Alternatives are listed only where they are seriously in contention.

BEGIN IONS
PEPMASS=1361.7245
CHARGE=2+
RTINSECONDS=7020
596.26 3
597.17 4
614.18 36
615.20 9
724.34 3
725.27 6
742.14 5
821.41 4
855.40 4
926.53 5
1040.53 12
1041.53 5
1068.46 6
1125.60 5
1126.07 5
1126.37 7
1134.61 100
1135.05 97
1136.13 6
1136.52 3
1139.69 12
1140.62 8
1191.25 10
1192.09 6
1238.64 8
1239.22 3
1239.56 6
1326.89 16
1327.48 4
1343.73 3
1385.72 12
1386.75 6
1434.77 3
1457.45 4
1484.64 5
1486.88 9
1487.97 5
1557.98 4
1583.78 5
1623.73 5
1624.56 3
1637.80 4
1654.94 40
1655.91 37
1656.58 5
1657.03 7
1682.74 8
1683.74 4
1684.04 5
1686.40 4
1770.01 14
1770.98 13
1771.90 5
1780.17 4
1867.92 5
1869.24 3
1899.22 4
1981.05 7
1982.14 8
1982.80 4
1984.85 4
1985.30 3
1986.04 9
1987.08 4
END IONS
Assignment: IDIIPWSQDPATFVVNALQPAEVAK (confidence 0.99)
Chemical formula: C126H196N30O37
Calculated mass: 2721.4378 Da
Matched intensity: 61%
Backbone bonds with an ion: 14 of 24
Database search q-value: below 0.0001
Matched peaks: 596.26 y6-H2O, 614.18 y6, 615.20 y6 iso1, 724.34 y7-H2O, 855.40 y8, 926.53 y9, 1040.53 y10, 1041.53 y10 iso1, 1068.46 b9, 1134.61 y21^2+, 1139.69 y11, 1140.62 y11 iso1, 1191.25 y22^2+, 1238.64 y12, 1385.72 y13, 1386.75 y13 iso1, 1484.64 b13, 1486.88 y14, 1487.97 y14 iso1, 1557.98 y15, 1583.78 b14, 1637.80 y16-NH3, 1654.94 y16, 1655.91 y16 iso1, 1682.74 b15, 1683.74 b15 iso1, 1770.01 y17, 1770.98 y17 iso1, 1867.92 b17, 1981.05 b18, 1982.14 b18 iso1

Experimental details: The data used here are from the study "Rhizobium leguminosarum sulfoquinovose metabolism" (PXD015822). The sample was prepared from Rhizobium cf. leguminosarum. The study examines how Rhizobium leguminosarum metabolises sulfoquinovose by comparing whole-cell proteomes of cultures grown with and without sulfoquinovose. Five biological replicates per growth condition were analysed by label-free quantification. The sample: material: whole cell lysate; treatment: sulfoquinovose. Digestion of the proteins employed trypsin. Spectra from LTQ Orbitrap Elite, fragmentation method CID. Fragment m/z values are accurate only to about 0.5.